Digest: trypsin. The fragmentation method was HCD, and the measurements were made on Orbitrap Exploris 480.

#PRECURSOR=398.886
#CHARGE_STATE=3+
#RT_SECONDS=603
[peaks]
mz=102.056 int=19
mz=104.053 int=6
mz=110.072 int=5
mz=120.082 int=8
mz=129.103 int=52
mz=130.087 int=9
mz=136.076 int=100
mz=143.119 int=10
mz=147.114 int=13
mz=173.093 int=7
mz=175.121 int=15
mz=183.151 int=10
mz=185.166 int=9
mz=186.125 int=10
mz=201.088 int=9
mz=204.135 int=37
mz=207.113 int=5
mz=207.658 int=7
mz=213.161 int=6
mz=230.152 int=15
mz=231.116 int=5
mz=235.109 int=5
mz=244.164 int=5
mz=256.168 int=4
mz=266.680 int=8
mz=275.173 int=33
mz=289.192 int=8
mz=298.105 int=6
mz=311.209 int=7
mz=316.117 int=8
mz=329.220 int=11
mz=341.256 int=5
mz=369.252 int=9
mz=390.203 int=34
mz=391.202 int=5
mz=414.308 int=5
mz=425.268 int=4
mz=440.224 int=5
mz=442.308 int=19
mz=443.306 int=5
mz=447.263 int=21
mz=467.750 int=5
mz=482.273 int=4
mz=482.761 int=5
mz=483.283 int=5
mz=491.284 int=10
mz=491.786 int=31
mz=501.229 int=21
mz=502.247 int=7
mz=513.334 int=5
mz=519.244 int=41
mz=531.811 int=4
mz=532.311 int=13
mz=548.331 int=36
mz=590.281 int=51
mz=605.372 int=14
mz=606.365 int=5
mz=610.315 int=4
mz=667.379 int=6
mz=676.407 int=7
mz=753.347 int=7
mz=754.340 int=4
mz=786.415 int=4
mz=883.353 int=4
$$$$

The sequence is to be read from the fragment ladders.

Precursor m/z = 398.886, charge = 3+, neutral mass = 1193.636 Da.

y series, C-terminal end first, starting from the mass of water plus a proton (19.018):
y1 147.114: +128.096 = K
y2 204.135: +57.021 = G
y3 275.173: +71.038 = A
y4 390.203: +115.030 = D
y5 519.244: +129.041 = E
y6 590.281: +71.037 = A
y7 753.347: +163.066 = Y
Between the last y ion and the whole peptide (MH+): 441.30 = a gap that this step does not resolve

b series, read from the N-terminus, beginning at a proton (1.007):
b2 230.152: +229.145 = a gap that fits K + T (order open)
b3 329.220: +99.068 = V
b4 442.308: +113.088 = L/I
b5 605.372: +163.064 = Y
b6 676.407: +71.035 = A

The steps fix [229.145 Da]VLYAEDAGK, where a mass stands for residues that they leave open. Read L as L or I.

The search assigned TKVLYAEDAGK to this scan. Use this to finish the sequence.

229.145 = TK (calculated 229.143)
Total: 1193.629 Da calculated, 1193.636 Da from the precursor.

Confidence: 99%
Ions assigned: 147.114 [y1], 204.135 [y2], 275.173 [y3], 390.203 [y4], 519.244 [y5], 590.281 [y6], 753.347 [y7], 230.152 [b2], 329.220 [b3], 442.308 [b4], 605.372 [b5], 676.407 [b6], 129.103 [y1-H2O], 130.087 [y1-NH3], 186.125 [y2-H2O], 501.229 [y5-H2O], 311.209 [b3-H2O], 414.308 [a4], 173.093 [internal AE-CO], 185.166 [internal VL-CO], 201.088 [internal AE], 207.113 [internal YA-CO], 213.161 [internal VL], 235.109 [internal YA], 298.105 [internal AED-H2O], 316.117 [internal AED], 341.256 [internal KVL], 447.263 [internal VLYA], 102.056 [immonium E], 136.076 [immonium Y]